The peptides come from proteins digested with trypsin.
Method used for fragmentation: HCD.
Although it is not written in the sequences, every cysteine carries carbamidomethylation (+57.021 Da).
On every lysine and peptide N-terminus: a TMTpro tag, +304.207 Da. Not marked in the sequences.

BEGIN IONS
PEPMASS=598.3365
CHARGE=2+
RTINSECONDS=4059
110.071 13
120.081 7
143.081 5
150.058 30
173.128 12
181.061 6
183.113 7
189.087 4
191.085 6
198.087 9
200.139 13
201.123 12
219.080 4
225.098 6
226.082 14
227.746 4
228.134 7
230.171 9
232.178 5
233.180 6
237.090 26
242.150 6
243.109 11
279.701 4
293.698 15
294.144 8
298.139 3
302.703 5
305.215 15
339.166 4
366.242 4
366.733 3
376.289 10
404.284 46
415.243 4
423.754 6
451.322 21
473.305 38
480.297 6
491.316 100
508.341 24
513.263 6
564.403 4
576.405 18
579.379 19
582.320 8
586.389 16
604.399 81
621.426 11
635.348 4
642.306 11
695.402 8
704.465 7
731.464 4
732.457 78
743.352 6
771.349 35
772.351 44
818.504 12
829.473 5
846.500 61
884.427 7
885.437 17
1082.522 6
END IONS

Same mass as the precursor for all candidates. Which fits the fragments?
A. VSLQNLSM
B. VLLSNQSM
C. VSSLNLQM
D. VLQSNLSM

Candidate A, VSLQNLSM.

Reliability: near certain
Fragment annotation: 150.058: y1+, 173.128: int SL-CO, 183.113: int SL-H2O, 200.139: int NL-CO, 201.123: int SL, 219.080: y2-H2O+, 228.134: int NL, 237.090: y2+, 242.150: int LQ, 243.109: int QN, 305.215: intact tag, 376.289: a1+, 404.284: b1+, 473.305: b2-H2O+, 491.316: b2+, 576.405: a3+, 586.389: b3-H2O+, 604.399: b3+, 704.465: a4+, 732.457: b4+, 818.504: a5+, 829.473: b5-NH3+, 846.500: b5+